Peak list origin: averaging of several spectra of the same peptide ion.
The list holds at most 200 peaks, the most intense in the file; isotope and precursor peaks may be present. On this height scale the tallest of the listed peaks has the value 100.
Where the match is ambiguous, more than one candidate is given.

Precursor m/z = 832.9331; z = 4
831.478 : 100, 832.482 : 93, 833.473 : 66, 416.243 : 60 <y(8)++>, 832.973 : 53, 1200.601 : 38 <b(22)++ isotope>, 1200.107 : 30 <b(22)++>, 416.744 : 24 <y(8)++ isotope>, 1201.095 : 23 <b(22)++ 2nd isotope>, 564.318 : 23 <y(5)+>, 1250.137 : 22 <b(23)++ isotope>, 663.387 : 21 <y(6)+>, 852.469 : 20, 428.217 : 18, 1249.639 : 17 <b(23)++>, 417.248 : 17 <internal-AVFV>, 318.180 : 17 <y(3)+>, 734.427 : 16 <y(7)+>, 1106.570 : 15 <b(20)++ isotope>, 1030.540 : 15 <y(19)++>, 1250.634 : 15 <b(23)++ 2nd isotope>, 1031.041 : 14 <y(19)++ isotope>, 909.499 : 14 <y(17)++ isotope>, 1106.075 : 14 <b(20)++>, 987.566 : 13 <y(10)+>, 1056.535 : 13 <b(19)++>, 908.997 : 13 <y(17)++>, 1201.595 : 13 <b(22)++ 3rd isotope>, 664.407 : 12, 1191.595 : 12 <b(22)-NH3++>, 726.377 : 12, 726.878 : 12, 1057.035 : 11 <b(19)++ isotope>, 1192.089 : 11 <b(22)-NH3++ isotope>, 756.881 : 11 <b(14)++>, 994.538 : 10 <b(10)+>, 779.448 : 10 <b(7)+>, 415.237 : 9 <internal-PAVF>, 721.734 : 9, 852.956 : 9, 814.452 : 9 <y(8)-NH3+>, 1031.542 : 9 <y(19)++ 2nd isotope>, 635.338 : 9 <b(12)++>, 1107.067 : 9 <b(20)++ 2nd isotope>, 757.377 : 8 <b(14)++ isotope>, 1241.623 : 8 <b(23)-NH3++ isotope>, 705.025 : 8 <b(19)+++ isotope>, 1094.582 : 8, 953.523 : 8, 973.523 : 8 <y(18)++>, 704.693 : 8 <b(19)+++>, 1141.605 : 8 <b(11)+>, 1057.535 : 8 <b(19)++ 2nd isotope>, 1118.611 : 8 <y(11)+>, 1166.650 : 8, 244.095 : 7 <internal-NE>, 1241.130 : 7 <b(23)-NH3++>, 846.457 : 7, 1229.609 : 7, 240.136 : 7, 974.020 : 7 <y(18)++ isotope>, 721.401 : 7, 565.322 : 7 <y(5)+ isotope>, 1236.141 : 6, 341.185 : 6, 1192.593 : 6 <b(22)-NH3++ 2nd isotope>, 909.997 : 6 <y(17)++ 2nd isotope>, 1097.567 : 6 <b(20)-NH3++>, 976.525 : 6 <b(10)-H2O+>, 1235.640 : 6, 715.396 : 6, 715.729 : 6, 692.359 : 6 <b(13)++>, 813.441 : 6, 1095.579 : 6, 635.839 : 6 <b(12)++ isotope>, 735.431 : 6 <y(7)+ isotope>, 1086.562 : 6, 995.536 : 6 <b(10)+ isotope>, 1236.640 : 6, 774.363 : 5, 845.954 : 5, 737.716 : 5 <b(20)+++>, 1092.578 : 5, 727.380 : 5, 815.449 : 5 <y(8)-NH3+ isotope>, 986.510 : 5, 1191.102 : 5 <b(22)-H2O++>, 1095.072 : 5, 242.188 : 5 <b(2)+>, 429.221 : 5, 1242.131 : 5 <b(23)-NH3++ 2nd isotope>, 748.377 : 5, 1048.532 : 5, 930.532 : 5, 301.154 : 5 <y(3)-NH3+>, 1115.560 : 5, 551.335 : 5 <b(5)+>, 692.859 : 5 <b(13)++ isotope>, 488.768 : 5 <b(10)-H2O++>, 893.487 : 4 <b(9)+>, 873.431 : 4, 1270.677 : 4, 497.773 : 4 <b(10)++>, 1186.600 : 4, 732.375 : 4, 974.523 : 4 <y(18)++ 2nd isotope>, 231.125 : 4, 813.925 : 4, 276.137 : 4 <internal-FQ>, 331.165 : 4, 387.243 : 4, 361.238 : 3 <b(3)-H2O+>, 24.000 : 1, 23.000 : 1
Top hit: IKHTAIDGGTFQNEITDRNVMGVPAVFVNGK
Estimated probability: 99%
Modifications: none
Theoretical neutral mass: 3327.7034 Da
Explained intensity: 56%
Backbone bonds with an ion: 18 of 30
Protein: Alkyl hydroperoxide reductase subunit F (ahpF, P35340)
Residues: 149-179
Protein's organism: Escherichia coli
Order taken from the database: I1-K2, H3-A5, I6-D7, I15-N19, F27-V28, N29-K31

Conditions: The sample is from Escherichia coli. Fragmentation was done with HCD.